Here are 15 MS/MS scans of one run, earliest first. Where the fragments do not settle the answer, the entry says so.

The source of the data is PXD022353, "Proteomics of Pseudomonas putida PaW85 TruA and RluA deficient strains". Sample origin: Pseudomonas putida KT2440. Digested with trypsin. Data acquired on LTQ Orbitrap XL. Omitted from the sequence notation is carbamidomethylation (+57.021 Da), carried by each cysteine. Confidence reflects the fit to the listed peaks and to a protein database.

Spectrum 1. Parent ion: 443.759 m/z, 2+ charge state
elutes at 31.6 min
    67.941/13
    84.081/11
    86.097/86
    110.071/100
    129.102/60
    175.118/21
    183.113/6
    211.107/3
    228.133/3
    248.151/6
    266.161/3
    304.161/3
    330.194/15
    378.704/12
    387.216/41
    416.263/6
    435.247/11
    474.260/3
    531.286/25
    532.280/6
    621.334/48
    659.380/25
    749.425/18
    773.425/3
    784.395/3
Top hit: LNKLNER
Probability: 0.70
Competing matches: LNKDQIR, 0.10
Another sequence also explains some of the peaks.
Interpreted peaks for the leading candidate: imm. K-NH3 84.081, imm. L/I 86.097, y1 175.118, b2-NH3 211.107, b2 228.133, y2 304.161, y5^2 330.194, y6-NH3^2 378.704, y6^2 387.216, p-NH3^2 435.247, y4 531.286, y5 659.380, y6 773.425

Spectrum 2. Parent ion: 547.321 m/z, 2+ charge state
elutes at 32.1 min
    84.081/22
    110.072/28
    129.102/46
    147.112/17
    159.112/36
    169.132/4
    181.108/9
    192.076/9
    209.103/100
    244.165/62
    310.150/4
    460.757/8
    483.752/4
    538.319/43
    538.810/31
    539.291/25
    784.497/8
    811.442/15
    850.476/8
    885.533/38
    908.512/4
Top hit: AHTAVKIEPK
Probability: 0.90
Competing matches: nothing close
Interpreted peaks: imm. K-NH3 84.081, imm. H 110.072, y1-H2O 129.102, y1 147.112, a2 181.108, b2 209.103, y2 244.165, b3 310.150, p-H2O^2 538.319, p-NH3^2 538.810, y7 784.497, b8 850.476, y8 885.533

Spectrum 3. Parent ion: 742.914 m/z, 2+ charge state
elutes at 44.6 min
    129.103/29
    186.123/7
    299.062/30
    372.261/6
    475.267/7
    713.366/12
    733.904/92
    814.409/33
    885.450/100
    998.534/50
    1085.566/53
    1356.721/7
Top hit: KGTLSIATTHTQAR
Probability: 0.99
Competing matches: nothing close
Interpreted peaks: b2 186.123, y6 713.366, p-H2O^2 733.904, y7 814.409, y8 885.450, y9 998.534, y10 1085.566, y13 1356.721

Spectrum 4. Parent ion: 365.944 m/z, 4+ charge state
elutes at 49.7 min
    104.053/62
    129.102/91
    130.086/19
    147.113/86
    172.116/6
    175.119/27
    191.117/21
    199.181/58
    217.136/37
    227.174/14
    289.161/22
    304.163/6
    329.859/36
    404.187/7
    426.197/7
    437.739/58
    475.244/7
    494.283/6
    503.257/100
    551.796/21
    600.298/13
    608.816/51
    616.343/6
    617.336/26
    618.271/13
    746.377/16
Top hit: MINDIKKDAQER
Probability: 0.99
Competing matches: nothing close
Interpreted peaks: imm. M 104.053, y1 175.119, a2 217.136, y2 304.163, y8^3 329.859, y7^2 437.739, y8^2 494.283, y4 503.257, y9^2 551.796, y10-NH3^2 600.298, y10^2 608.816, y6 746.377

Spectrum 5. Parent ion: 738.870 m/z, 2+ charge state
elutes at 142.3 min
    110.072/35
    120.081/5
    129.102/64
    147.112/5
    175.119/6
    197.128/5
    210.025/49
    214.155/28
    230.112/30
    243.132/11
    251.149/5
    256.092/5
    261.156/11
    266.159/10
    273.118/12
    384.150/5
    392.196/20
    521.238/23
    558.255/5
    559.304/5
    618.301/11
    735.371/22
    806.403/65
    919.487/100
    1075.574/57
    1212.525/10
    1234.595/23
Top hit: GDTQGVIATIEMNK
Probability: 0.99
Competing matches: nothing close
Interpreted peaks: y1-H2O 129.102, y1 147.112, int TQ 230.112, int IE 243.132, b3-H2O 256.092, y2 261.156, b4-H2O 384.150, y3 392.196, y4 521.238, b6 558.255, y6 735.371, y7 806.403, y8 919.487, y10 1075.574

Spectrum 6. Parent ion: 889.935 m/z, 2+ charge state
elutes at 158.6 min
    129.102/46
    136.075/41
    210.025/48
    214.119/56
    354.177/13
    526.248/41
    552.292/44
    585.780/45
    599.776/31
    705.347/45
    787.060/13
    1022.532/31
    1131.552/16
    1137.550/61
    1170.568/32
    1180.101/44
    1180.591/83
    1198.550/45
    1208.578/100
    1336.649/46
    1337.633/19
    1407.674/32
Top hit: AAAASAQADGFISQLSDR
Probability: 0.90
Competing matches: nothing close
Interpreted peaks: b3 214.119, b5-H2O 354.177, y6 705.347, y9 1022.532, y10 1137.550, y11 1208.578, y12 1336.649, y13 1407.674

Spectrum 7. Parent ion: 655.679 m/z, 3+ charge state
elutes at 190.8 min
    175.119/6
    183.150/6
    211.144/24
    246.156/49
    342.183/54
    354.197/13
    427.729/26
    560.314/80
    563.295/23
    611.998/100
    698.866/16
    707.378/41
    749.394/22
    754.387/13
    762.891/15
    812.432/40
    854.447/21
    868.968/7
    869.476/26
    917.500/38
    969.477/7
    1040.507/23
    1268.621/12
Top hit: MPLVQKEVADFFGKEAR
Probability: 0.99
Competing matches: nothing close
Interpreted peaks: y1 175.119, int PL-CO 183.150, int PL 211.144, y2 246.156, b3 342.183, y6^2 354.197, y7^2 427.729, y5 560.314, y16^3 611.998, y12^2 698.866, y6 707.378, y13-NH3^2 754.387, y13^2 762.891, y14^2 812.432, y7 854.447, y15^2 868.968, y16^2 917.500, y8 969.477, y9 1040.507, y11 1268.621

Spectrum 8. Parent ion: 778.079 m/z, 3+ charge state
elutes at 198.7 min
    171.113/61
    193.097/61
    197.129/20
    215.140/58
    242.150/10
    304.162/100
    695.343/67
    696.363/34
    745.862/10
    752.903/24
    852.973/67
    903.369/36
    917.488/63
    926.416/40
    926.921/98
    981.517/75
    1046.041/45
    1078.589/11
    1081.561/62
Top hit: GLAEQESLILIAGRYEGIDER
Probability: 0.90
Competing matches: nothing close
Interpreted peaks: b2 171.113, b3 242.150, y2 304.162, y12^2 696.363, y13^2 752.903, y15^2 852.973, y16^2 917.488, y17^2 981.517, y18^2 1046.041, y19^2 1081.561

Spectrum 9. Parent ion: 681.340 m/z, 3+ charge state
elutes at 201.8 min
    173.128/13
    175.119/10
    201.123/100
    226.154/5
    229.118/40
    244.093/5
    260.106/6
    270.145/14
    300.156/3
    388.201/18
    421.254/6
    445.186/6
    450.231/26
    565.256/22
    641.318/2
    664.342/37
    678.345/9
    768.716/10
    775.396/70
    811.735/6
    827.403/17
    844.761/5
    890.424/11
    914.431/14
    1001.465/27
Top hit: MQANPVSISLSSYGADFVR
Probability: 0.99
Competing matches: nothing close
Interpreted peaks: y1 175.119, int GAD 244.093, b2 260.106, y3 421.254, b4 445.186, y6 664.342, y7 827.403, y8 914.431, y9 1001.465

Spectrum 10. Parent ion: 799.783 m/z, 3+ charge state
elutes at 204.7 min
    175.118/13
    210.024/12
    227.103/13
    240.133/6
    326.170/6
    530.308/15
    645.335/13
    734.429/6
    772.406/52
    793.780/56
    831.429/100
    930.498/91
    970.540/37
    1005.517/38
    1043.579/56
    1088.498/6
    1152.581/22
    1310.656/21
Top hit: ESLKDLLALQDKLVSVDNIQR
Probability: 0.90
Competing matches: nothing close
Interpreted peaks: y1 175.118, y4 530.308, y5 645.335, b13^2 734.429, p-H2O^3 793.780, y7 831.429, y8 930.498, y17^2 970.540, y9 1043.579

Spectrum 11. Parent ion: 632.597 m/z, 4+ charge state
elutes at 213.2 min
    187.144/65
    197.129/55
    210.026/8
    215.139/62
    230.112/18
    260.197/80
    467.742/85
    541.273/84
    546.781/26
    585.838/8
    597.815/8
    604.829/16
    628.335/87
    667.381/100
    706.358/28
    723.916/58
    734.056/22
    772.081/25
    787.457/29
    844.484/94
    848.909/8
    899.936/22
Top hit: LTLSHSASHFLYAAAIGLREELK
Probability: 0.90
Competing matches: nothing close
Interpreted peaks: a2 187.144, b2-H2O 197.129, b2 215.139, y2 260.197, b9^2 467.742, b10^2 541.273, y11^2 585.838, b11^2 597.815, p-NH3^4 628.335, y12^2 667.381, y13^2 723.916, y20^3 734.056, y6 787.457, y7 844.484

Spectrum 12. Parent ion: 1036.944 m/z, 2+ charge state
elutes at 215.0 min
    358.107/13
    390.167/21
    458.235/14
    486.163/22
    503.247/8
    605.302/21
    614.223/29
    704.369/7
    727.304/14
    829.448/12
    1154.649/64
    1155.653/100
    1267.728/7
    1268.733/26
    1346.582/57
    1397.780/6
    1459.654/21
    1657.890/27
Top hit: [Gln->pyro-Glu]-QDMQQLGCDFYVFSSHK
Probability: 0.90
Competing matches: nothing close
Interpreted peaks: b3 358.107, y4 458.235, b4 486.163, y5 605.302, b5 614.223, y6 704.369, b6 727.304, y11 1346.582, y12 1459.654

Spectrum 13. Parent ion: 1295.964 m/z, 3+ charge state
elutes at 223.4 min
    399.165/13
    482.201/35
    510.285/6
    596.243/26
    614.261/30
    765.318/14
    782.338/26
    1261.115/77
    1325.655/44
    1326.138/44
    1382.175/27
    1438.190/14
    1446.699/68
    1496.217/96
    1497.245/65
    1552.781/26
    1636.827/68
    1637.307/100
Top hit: [Gln->pyro-Glu]-QWTTNPAIVEIEPENVASETVEQHVYAVAGSDKYK
Probability: 0.60
Competing matches: nothing close
Interpreted peaks: b3 399.165, b4-H2O 482.201, b5-H2O 596.243, b5 614.261, b7-NH3 765.318, b7 782.338, y23^2 1261.115, y24^2 1325.655, y25^2 1382.175, y26-NH3^2 1438.190, y26^2 1446.699, y27^2 1496.217, y28^2 1552.781, y30^2 1636.827

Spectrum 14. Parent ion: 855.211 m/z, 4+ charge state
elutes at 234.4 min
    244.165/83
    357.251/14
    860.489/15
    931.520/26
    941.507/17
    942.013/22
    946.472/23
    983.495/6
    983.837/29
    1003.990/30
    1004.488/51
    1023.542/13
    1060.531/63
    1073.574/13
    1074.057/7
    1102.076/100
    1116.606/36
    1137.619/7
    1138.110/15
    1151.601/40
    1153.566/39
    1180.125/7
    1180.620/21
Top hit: LWCDRLPIVITRPFNYTGVGQAENFLLPK
Probability: 0.90
Competing matches: nothing close
Interpreted peaks: y2 244.165, y3 357.251, y7 860.489, y8 931.520, b15^2 941.507, b15^2 isotope 942.013, b25^3 983.495, b17^2 1073.574, b18^2 1102.076, y10 1116.606, b19^2 1151.601, b20^2 1180.125

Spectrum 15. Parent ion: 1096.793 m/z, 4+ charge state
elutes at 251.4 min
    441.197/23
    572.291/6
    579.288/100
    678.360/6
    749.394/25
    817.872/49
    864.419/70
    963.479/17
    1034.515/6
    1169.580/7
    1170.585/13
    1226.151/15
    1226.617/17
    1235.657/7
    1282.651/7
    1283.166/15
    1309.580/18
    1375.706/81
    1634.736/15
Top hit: SQGFEVVDLSKDTPLHEQIVDILGEPEVDCAVDAVGFEAR
Probability: 0.90
Competing matches: nothing close
Interpreted peaks: int PEVD 441.197, y5 579.288, y6 678.360, y7 749.394, y15^2 817.872, y8 864.419, y9 963.479, y10 1034.515, b21^2 1169.580, b23^2 1282.651, y12 1309.580, b25^2 1375.706, y15 1634.736